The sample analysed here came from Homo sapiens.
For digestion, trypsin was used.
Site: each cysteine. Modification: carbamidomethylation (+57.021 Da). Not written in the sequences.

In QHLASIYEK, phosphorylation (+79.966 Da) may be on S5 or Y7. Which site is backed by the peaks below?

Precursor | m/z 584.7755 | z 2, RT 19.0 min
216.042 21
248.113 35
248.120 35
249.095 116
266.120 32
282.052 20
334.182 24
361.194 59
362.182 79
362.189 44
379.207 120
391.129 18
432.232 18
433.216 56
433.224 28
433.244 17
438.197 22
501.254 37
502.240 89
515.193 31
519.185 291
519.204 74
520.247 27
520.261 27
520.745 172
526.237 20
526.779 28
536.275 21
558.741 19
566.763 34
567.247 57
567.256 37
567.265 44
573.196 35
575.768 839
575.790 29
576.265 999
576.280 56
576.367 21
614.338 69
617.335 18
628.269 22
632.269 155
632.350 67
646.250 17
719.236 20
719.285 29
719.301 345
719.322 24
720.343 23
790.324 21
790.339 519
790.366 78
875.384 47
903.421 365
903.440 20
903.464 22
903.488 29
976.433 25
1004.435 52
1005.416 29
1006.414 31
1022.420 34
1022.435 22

y3 at 519.185 and y4 at 632.269 will fit Y7 but will not fit S5. Y7 is the site: QHLASIY[Phospho]EK.

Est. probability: 0.99
Ions assigned:
imm(Y(ph))	216.04
b2-H2O	248.11
b2-NH3	249.10
b3-H2O	361.19
b3-NH3	362.18
b3	379.21
b4-H2O	432.23
b4-NH3	433.22
b7-H2O++	438.20
int ASIY[Phospho]	515.19
y3	519.19
b5-NH3	520.25
y8++	520.75
int SIY[Phospho]E	573.20
p-H2O++	575.77
p-NH3++	576.27
y4	632.27
b6-H2O	632.35
y5	719.30
y6	790.34
b7-H2O	875.38
y7	903.42
b8-NH3	1005.42
b8-NH3 isotope	1006.41
b8	1022.44